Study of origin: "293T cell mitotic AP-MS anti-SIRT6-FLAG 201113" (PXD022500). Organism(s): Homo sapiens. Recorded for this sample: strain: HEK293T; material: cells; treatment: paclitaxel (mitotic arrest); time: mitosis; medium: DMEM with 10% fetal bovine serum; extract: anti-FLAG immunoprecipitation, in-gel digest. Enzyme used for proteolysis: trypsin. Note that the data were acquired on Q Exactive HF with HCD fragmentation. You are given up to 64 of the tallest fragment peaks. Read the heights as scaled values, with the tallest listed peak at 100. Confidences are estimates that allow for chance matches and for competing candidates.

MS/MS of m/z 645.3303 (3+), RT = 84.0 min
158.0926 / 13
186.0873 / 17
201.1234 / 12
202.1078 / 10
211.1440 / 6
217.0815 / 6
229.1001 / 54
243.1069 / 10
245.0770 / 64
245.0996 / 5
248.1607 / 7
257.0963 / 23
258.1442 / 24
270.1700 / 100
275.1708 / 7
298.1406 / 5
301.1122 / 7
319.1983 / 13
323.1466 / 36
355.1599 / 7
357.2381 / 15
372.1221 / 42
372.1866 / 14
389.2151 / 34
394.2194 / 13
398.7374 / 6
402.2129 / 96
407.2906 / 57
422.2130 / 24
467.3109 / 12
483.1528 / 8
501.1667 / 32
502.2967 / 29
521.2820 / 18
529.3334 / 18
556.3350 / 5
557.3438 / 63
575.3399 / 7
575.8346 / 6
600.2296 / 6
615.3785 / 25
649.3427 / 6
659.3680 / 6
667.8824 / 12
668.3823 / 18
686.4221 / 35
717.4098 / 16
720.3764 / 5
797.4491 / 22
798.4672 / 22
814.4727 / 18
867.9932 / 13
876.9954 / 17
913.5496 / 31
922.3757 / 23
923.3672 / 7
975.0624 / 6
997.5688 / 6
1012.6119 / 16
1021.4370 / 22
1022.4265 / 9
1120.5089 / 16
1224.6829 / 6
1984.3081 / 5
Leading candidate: C(+39.99)LDEVANHVVQALLNQK, probability 0.75
Neutral mass: 1932.969 Da
Interpreted peaks:
| m/z | ion |
|---|---|
| 158.0926 | internal AN-CO |
| 186.0873 | internal AN |
| 217.0815 | internal DE-CO |
| 229.1001 | a2 |
| 243.1069 | internal NQ |
| 245.0770 | internal DE |
| 257.0963 | b2 |
| 258.1442 | y2-NH3 |
| 275.1708 | y2 |
| 323.1466 | internal ANH |
| 372.1221 | b3 |
| 372.1866 | y3-NH3 |
| 389.2151 | y3 |
| 422.2130 | internal VANH |
| 483.1528 | b4-H2O |
| 501.1667 | b4 |
| 502.2967 | y4 |
| 575.3399 | y10++ |
| 600.2296 | b5 |
| 615.3785 | y5 |
| 659.3680 | y12-NH3++ |
| 667.8824 | y12++ |
| 668.3823 | y12++ M+1 |
| 686.4221 | y6 |
| 717.4098 | y13++ |
| 797.4491 | y7-NH3 |
| 814.4727 | y7 |
| 913.5496 | y8 |
| 922.3757 | b8 |
| 1012.6119 | y9 |
| 1021.4370 | b9 |
| 1120.5089 | b10 |